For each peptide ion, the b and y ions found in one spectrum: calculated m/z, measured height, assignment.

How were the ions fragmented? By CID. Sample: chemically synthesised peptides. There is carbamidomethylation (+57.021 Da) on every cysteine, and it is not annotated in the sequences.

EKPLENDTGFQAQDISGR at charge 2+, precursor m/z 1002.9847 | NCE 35
[319.172, 5%] y3+
[355.198, 1%] b3+
[432.257, 13%] y4+
[468.282, 1%] b4+
[511.257, 1%] y9++
[539.767, 1%] y10++
[547.283, 8%] y5+
[566.269, 1%] b10++
[590.291, 1%] y11++
[597.324, 2%] b5+
[630.299, 1%] b11++
[675.342, 7%] y6+
[704.826, 1%] y13++
[711.367, 1%] b6+
[729.847, 1%] b13++
[746.379, 14%] y7+
[769.348, 1%] y14++
[787.360, 1%] b14++
[825.890, 1%] y15++
[826.394, 8%] b7+
[874.416, 100%] y16++
[874.438, 100%] y8+
[887.418, 1%] b16++
[927.442, 2%] b8+
[938.463, 7%] y17++
[1021.506, 6%] y9+
[1078.528, 17%] y10+
[1131.532, 2%] b10+
[1179.575, 33%] y11+
[1259.590, 2%] b11+
[1294.602, 9%] y12+
[1330.627, 1%] b12+
[1408.645, 18%] y13+
[1458.686, 2%] b13+
[1537.688, 8%] y14+
[1573.713, 5%] b14+
[1650.772, 2%] y15+
[1686.797, 2%] b15+
[1747.825, 7%] y16+
[1773.829, 1%] b16+
[1830.850, 1%] b17+

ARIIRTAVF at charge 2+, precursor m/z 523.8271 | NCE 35
[166.086, 24%] y1+
[228.146, 30%] b2+
[265.155, 15%] y2+
[297.174, 3%] y5++
[305.711, 26%] b5++
[336.192, 1%] y3+
[341.230, 7%] b3+
[356.235, 14%] b6++
[391.753, 66%] b7++
[410.258, 5%] y7++
[437.239, 2%] y4+
[441.288, 97%] b8++
[454.314, 11%] b4+
[488.309, 15%] y8++
[593.341, 32%] y5+
[610.415, 7%] b5+
[706.425, 32%] y6+
[711.462, 1%] b6+
[782.500, 2%] b7+
[819.509, 100%] y7+
[881.568, 5%] b8+

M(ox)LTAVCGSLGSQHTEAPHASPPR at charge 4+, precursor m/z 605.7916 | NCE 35
[175.119, 1%] y1+
[185.116, 1%] y3++
[222.122, 1%] y6+++
[254.473, 1%] y7+++
[261.127, 11%] b2+
[264.150, 1%] y5++
[272.172, 1%] y2+
[278.152, 1%] y8+++
[321.167, 1%] y9+++
[332.680, 2%] y6++
[362.174, 3%] b3+
[369.224, 2%] y3+
[381.206, 2%] y7++
[400.535, 1%] y11+++
[416.725, 8%] y8++
[433.212, 2%] b4+
[443.222, 1%] y12+++
[456.257, 3%] y4+
[472.232, 4%] y13+++
[481.246, 1%] y9++
[491.239, 4%] y14+++
[527.294, 3%] y5+
[528.934, 3%] y15+++
[532.280, 8%] b5+
[557.945, 5%] y16+++
[576.952, 16%] y17+++
[630.295, 49%] y18+++
[631.958, 3%] b18+++
[655.637, 2%] b19+++
[663.318, 34%] y19+++
[664.329, 6%] y12++
[664.353, 6%] y6+
[679.813, 1%] b13++
[684.647, 1%] b20+++
[692.311, 1%] b6+
[707.845, 2%] y13++
[716.998, 2%] b21+++
[720.680, 100%] y21+++
[730.337, 1%] b14++
[736.355, 11%] y14++
[758.375, 5%] y22+++
[761.405, 2%] y7+
[792.898, 2%] y15++
[794.858, 3%] b15++
[830.377, 1%] b16++
[832.442, 1%] y8+
[836.364, 3%] b8+
[836.414, 3%] y16++
[864.924, 7%] y17++
[944.940, 8%] y18++
[947.433, 1%] b18++
[949.448, 1%] b9+
[961.485, 1%] y9+
[994.474, 2%] y19++
[1006.470, 1%] b10+
[1026.467, 1%] b20++
[1029.992, 1%] y20++
[1062.533, 1%] y10+
[1080.516, 1%] y21++
[1093.502, 1%] b11+
[1123.520, 1%] b22++
[1221.560, 1%] b12+

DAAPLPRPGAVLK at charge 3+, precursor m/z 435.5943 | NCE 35
[147.113, 1%] y1+
[180.136, 1%] y3++
[187.071, 19%] b2+
[244.166, 1%] y5++
[258.108, 18%] b3+
[260.197, 1%] y2+
[292.692, 1%] y6++
[355.161, 1%] b4+
[359.265, 1%] y3+
[361.203, 1%] b7++
[370.742, 1%] y7++
[419.269, 3%] y8++
[430.302, 1%] y4+
[438.240, 1%] b9++
[468.245, 1%] b5+
[473.759, 1%] b10++
[475.811, 1%] y9++
[487.324, 1%] y5+
[524.337, 100%] y10++
[559.856, 45%] y11++
[565.298, 1%] b6+
[579.835, 1%] b12++
[584.377, 1%] y6+
[595.374, 1%] y12++
[721.399, 1%] b7+
[740.478, 1%] y7+
[837.531, 1%] y8+
[950.615, 1%] y9+
[1047.667, 1%] y10+

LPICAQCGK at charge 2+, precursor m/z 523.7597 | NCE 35
[147.113, 1%] y1+
[204.134, 1%] y2+
[211.144, 8%] b2+
[282.134, 1%] y5++
[324.228, 4%] b3+
[362.149, 1%] y6++
[364.165, 4%] y3+
[418.691, 12%] y7++
[467.218, 100%] y8++
[484.259, 5%] b4+
[492.223, 56%] y4+
[555.296, 2%] b5+
[563.261, 12%] y5+
[683.354, 3%] b6+
[723.291, 30%] y6+
[836.375, 20%] y7+
[843.385, 2%] b7+
[900.407, 3%] b8+
[933.428, 8%] y8+

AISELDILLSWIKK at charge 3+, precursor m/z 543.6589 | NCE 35
[185.128, 19%] b2+
[194.650, 1%] y3++
[272.160, 2%] b3+
[275.208, 1%] y2+
[287.689, 1%] y4++
[331.205, 1%] y5++
[387.747, 1%] y6++
[388.292, 1%] y3+
[401.203, 1%] b4+
[444.289, 1%] y7++
[500.831, 1%] y8++
[514.287, 9%] b5+
[574.371, 1%] y4+
[614.887, 6%] y10++
[629.314, 1%] b6+
[661.403, 2%] y5+
[679.408, 5%] y11++
[722.924, 100%] y12++
[742.398, 1%] b7+
[774.487, 1%] y6+
[779.466, 3%] y13++
[855.482, 1%] b8+
[887.571, 1%] y7+
[968.566, 1%] b9+
[1000.655, 1%] y8+
[1055.598, 1%] b10+
[1115.682, 1%] y9+
[1228.766, 1%] y10+
[1241.678, 1%] b11+
[1354.762, 1%] b12+
[1357.809, 1%] y11+

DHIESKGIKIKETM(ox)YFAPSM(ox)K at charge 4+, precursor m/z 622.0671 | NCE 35
[191.094, 1%] y3++
[237.454, 1%] b6+++
[239.620, 2%] y4++
[248.114, 1%] b4++
[253.093, 25%] b2+
[256.461, 1%] b7+++
[275.139, 2%] y5++
[294.148, 3%] y2+
[294.156, 3%] b8+++
[366.177, 10%] b3+
[374.549, 1%] b10+++
[381.180, 4%] y3+
[384.188, 1%] b7++
[417.247, 1%] b11+++
[430.205, 2%] y7++
[455.546, 1%] y11+++
[460.261, 6%] b12+++
[478.233, 29%] y4+
[493.240, 3%] y12+++
[493.944, 4%] b13+++
[495.220, 8%] b4+
[504.777, 7%] b9++
[535.939, 7%] y13+++
[549.270, 30%] y5+
[554.246, 8%] y9++
[561.319, 6%] b10++
[573.633, 8%] y14+++
[582.252, 22%] b5+
[618.767, 1%] y10++
[635.339, 3%] y16+++
[646.333, 23%] b16+++
[664.350, 38%] y17+++
[670.012, 27%] b17+++
[682.815, 5%] y11++
[689.888, 7%] b12++
[696.339, 22%] y6+
[702.363, 9%] b18+++
[707.364, 37%] y18+++
[710.347, 9%] b6+
[731.373, 10%] b19+++
[739.357, 17%] y12++
[740.412, 16%] b13++
[745.058, 100%] y19+++
[767.368, 5%] b7+
[780.385, 11%] b20+++
[790.745, 3%] y20+++
[803.404, 12%] y13++
[813.930, 6%] b14++
[859.402, 22%] y7+
[880.452, 4%] b8+
[888.457, 9%] y15++
[895.461, 3%] b15++
[952.505, 1%] y16++
[968.995, 3%] b16++
[996.021, 4%] y17++
[1004.514, 9%] b17++
[1006.437, 2%] y8+
[1008.547, 1%] b9+
[1053.040, 1%] b18++
[1060.542, 1%] y18++
[1096.556, 3%] b19++
[1107.485, 1%] y9+
[1121.631, 1%] b10+
[1170.074, 1%] b20++
[1185.613, 1%] y20++
[1236.527, 1%] y10+
[1249.726, 1%] b11+
[1364.622, 1%] y11+
[1378.769, 1%] b12+

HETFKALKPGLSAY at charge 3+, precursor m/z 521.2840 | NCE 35
[182.081, 28%] y1+
[253.118, 11%] y2+
[258.116, 1%] b4++
[267.109, 15%] b2+
[322.164, 3%] b5++
[340.150, 3%] y3+
[357.682, 9%] b6++
[368.156, 4%] b3+
[368.205, 4%] y7++
[414.224, 19%] b7++
[453.234, 2%] y4+
[460.266, 4%] y9++
[478.272, 27%] b8++
[515.225, 5%] b4+
[524.313, 1%] y10++
[526.798, 1%] b9++
[555.309, 5%] b10++
[597.848, 2%] y11++
[607.309, 22%] y6+
[611.851, 19%] b11++
[643.320, 18%] b5+
[648.372, 9%] y12++
[655.367, 50%] b12++
[690.885, 100%] b13++
[712.893, 16%] y13++
[714.357, 3%] b6+
[735.404, 13%] y7+
[827.441, 11%] b7+
[848.488, 11%] y8+
[919.525, 12%] y9+
[955.536, 2%] b8+
[1052.589, 1%] b9+
[1194.688, 1%] y11+

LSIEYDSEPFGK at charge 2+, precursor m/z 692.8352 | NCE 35
[201.123, 2%] b2+
[204.134, 2%] y2+
[314.207, 3%] b3+
[351.203, 2%] y3+
[390.182, 1%] y7++
[443.250, 18%] b4+
[448.255, 68%] y4+
[536.235, 2%] y9++
[577.298, 11%] y5+
[592.777, 52%] y10++
[606.313, 9%] b5+
[636.293, 7%] y11++
[664.330, 25%] y6+
[721.340, 11%] b6+
[779.357, 53%] y7+
[808.372, 4%] b7+
[937.415, 21%] b8+
[942.420, 100%] y8+
[1034.468, 2%] b9+
[1071.463, 62%] y9+
[1181.536, 11%] b10+
[1184.547, 23%] y10+
[1238.558, 4%] b11+
[1271.579, 8%] y11+

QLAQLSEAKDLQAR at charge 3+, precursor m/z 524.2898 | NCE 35
[175.119, 3%] y1+
[187.611, 1%] y3++
[242.150, 4%] b2+
[244.153, 1%] y4++
[246.156, 4%] y2+
[301.666, 1%] y5++
[313.187, 7%] b3+
[365.714, 9%] y6++
[374.215, 16%] y3+
[401.233, 70%] y7++
[441.246, 1%] b4+
[465.754, 16%] y8++
[485.272, 2%] b9++
[487.299, 15%] y4+
[509.270, 100%] y9++
[554.330, 1%] b5+
[565.812, 78%] y10++
[599.327, 1%] b11++
[602.326, 36%] y5+
[629.841, 34%] y11++
[641.362, 1%] b6+
[663.357, 2%] b12++
[665.360, 90%] y12++
[698.875, 4%] b13++
[721.902, 3%] y13++
[730.421, 4%] y6+
[770.404, 1%] b7+
[801.458, 3%] y7+
[841.441, 1%] b8+
[930.500, 1%] y8+
[969.536, 1%] b9+
[1017.532, 1%] y9+
[1084.563, 1%] b10+
[1130.616, 1%] y10+

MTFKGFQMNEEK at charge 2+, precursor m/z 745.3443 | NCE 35
[233.095, 1%] b2+
[276.155, 16%] y2+
[380.164, 3%] b3+
[405.198, 1%] y3+
[463.208, 1%] y7++
[486.228, 1%] b8++
[508.259, 4%] b4+
[519.241, 9%] y4+
[543.249, 1%] b9++
[555.766, 15%] y9++
[565.280, 4%] b5+
[629.300, 32%] y10++
[650.281, 10%] y5+
[672.292, 2%] b11++
[679.824, 12%] y11++
[712.349, 10%] b6+
[778.340, 8%] y6+
[840.407, 5%] b7+
[925.408, 13%] y7+
[971.448, 5%] b8+
[982.430, 100%] y8+
[1085.491, 2%] b9+
[1110.525, 12%] y9+
[1214.533, 13%] b10+
[1257.593, 6%] y10+
[1343.576, 7%] b11+
[1358.641, 1%] y11+